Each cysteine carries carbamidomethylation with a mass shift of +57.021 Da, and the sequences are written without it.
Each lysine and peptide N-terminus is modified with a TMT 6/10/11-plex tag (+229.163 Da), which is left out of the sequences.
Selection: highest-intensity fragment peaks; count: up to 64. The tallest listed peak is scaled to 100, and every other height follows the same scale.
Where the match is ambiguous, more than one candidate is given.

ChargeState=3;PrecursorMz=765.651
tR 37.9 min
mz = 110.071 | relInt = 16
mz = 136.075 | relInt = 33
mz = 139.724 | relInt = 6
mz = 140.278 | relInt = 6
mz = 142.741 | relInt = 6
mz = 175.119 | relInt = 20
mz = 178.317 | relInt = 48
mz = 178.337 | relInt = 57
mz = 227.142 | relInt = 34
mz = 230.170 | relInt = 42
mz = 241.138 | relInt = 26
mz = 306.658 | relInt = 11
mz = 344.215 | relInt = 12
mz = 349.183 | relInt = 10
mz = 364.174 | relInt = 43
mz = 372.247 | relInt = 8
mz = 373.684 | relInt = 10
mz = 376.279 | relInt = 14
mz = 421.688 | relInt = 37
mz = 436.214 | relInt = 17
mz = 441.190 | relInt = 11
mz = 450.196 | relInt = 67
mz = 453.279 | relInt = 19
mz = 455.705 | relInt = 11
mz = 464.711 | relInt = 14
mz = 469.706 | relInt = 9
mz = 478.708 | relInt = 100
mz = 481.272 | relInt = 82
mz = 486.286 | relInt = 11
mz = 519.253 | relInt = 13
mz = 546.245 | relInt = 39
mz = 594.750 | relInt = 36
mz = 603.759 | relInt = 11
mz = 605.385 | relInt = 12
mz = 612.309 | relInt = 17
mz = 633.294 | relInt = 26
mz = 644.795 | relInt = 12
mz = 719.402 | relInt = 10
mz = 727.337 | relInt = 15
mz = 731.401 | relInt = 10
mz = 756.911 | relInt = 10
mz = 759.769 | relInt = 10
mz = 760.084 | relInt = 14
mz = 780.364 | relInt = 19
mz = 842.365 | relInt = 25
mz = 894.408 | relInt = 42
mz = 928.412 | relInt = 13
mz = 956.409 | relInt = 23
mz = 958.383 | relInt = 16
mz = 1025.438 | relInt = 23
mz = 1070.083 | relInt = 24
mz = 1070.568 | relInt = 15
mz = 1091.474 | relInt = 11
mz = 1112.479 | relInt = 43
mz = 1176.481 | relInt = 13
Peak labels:
478.71  b8 2+
481.27  b3
450.20  b7 2+
1112.48  y10-CH4SO
364.17  b5 2+
230.17  cleaved tag
421.69  b6 2+
594.75  b10-H2O 2+
136.08  immonium Y
241.14  b3 2+
842.37  b6
956.41  b8
175.12  y1
453.28  a3
612.31  b4
436.21  y4
110.07  immonium H
727.34  b5
928.41  a8
1176.48  y10
344.22  b2
441.19  b7-H2O 2+
603.76  b10 2+
306.66  b4 2+
349.18  y3
469.71  b8-H2O 2+
Top hit: GGHMDDGGYSM[Oxidation]NFNMSSSR
Conf.: 0.60
Other possibilities: GGHMDDGGYSMNFNM[Oxidation]SSSR, 0.40
The doubt is over which residue is modified.
Measured neutral mass: 2293.931 Da

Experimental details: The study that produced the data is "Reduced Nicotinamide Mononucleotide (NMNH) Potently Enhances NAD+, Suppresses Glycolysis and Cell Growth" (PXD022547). The sample originates from Homo sapiens. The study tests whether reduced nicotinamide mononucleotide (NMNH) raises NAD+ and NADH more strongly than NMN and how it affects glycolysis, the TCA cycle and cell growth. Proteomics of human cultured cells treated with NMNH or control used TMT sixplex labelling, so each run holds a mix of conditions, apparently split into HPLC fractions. Conditions of this sample: material: cultured cells. The proteins underwent trypsin digestion. Mass spectrometer: Orbitrap Fusion Lumos. Fragmentation method: HCD.